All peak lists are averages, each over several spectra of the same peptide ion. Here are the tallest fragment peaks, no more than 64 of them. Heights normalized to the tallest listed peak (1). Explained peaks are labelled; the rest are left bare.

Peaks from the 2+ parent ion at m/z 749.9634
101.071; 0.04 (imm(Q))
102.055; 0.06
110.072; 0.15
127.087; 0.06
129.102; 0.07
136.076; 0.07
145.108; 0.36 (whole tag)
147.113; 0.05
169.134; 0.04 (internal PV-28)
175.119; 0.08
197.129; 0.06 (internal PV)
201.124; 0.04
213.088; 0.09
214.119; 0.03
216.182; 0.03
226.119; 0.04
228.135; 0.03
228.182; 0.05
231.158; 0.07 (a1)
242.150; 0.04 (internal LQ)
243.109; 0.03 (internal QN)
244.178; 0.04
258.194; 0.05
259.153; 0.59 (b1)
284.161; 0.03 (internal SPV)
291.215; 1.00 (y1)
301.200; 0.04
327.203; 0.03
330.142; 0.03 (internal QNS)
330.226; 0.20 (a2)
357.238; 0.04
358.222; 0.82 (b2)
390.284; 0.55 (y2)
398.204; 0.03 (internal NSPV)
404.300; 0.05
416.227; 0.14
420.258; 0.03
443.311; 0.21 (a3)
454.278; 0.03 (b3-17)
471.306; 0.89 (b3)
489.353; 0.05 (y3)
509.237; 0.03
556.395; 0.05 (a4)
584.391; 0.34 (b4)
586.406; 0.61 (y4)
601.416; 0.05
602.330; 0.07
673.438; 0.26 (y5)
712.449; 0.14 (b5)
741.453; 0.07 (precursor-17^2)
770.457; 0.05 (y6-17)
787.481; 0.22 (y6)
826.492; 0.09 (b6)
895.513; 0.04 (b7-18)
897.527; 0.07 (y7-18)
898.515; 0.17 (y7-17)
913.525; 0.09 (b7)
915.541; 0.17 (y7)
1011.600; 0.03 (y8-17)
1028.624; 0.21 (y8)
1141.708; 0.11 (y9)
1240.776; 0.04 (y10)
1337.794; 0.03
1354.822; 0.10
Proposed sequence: (itraq4)-NVLLQNSPVVK(itraq4) (prob. 0.99)
Chemical formula: C62[13C]6H119N17[15N]2O18 | Intensity explained: 83% | Cleavages seen: 10 of 10 | Stretches of unproven order: none

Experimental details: The biological material was derived from Plasmodium falciparum. Peptides were fragmented with HCD.